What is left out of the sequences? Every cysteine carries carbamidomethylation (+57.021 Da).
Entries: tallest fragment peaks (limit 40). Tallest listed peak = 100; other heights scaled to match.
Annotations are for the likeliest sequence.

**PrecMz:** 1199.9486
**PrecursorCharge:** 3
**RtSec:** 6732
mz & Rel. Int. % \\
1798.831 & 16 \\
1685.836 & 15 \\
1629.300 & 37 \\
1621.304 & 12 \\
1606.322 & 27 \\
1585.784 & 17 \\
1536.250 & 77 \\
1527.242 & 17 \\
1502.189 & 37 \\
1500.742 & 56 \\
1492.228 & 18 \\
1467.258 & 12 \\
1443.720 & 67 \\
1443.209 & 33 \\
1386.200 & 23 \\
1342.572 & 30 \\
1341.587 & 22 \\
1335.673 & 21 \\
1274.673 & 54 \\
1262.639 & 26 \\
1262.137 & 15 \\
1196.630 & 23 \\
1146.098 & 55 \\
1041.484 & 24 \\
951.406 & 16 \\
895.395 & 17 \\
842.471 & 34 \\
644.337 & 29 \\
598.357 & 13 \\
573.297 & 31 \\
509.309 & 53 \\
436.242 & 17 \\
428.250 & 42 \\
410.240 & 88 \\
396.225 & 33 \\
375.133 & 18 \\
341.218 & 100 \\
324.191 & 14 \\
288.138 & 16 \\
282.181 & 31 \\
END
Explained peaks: 324.191 = b_3-NH3+; 341.218 = b_3+; 410.240 = b_4-H2O+; 428.250 = b_4+; 436.242 = y_4+; 509.309 = b_5-H2O+; 573.297 = y_5+; 598.357 = b_6+; 644.337 = y_6+; 842.471 = y_8+; 1146.098 = y_20++; 1196.630 = y_21++; 1262.137 = y_22++; 1262.639 = y_22++ isotope; 1274.673 = y_12+; 1335.673 = y_23++; 1386.200 = y_24++; 1443.209 = y_25++; 1443.720 = y_25++ isotope; 1492.228 = y_26-NH3++; 1500.742 = y_26++; 1527.242 = y_27-H2O++; 1536.250 = y_27++; 1585.784 = y_28++; 1629.300 = y_29++; 1685.836 = y_30++
Putative peptide: NILSVADNTFMTPYFQRPLDLGFDVVAHSTTK
Confidence in the match: highly likely
Modifications: none; Share of listed intensity explained: 76%; Cleavages seen: 16 of 31; Protein match: Cys/Met metabolism PLP-dependent enzyme (MXAN_2035, Q1DAQ9); Taxon: Myxococcus xanthus; Observed mass: 3596.824 Da; Stretches of unproven order: N1-I2, P13-D20, L21-D24, S29-K32

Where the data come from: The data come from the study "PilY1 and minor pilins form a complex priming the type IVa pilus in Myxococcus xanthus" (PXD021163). The sample is from Myxococcus xanthus DK 1622. Sample details: strain: DK1622 derivative. Protein digestion was performed with trypsin. The mass spectrometer was Q Exactive.